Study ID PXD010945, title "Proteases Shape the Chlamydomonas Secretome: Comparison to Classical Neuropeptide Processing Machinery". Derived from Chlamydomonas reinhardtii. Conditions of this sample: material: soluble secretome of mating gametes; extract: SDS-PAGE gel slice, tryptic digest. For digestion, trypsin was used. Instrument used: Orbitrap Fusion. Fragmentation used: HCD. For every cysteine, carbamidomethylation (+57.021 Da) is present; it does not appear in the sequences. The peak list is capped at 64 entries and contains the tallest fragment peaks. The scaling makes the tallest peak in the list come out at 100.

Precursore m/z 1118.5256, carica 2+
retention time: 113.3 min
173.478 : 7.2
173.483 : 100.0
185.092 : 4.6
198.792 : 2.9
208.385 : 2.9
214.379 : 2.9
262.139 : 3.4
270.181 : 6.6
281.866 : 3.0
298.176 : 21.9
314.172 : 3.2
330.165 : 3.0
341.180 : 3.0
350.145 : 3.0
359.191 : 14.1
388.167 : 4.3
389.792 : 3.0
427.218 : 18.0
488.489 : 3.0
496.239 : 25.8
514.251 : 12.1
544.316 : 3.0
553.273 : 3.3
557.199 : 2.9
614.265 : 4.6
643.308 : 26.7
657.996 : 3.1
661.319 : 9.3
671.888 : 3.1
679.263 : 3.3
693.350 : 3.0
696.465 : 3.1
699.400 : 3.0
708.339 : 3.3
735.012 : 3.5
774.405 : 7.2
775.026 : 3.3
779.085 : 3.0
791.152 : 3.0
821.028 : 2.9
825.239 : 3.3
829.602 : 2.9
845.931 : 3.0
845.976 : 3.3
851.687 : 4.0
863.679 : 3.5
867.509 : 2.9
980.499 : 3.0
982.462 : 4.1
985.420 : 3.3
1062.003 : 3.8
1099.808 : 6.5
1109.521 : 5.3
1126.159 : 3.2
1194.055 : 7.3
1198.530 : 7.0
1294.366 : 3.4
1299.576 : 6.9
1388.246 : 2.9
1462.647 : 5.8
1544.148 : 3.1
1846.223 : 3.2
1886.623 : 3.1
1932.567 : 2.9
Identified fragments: 262.139 y2, 359.191 y3, 553.273 y5, 982.462 y9, 1198.530 y11, 1299.576 y12, 1462.647 y13, 1062.003 y19++, 185.092 b2, 298.176 b3, 427.218 b4, 514.251 b5, 661.319 b6, 774.405 b7, 341.180 y3-H2O, 496.239 b5-H2O, 643.308 b6-H2O, 270.181 a3, 1109.521 parent-H2O++, 314.172 int. ALE, 330.165 int. LES, 350.145 int. HPD
Candidate peptides:
1) (+42.01)-AALESFLYTSESVNEGHPDK (99%)
Precursor mass error: +1.6 ppm | Backbone bonds with an ion: 13 of 19 | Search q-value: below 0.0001 | Protein: S-adenosylmethionine synthase (METM, A8HYU5) | Species: Chlamydomonas reinhardtii | Precursor neutral mass: 2235.037 Da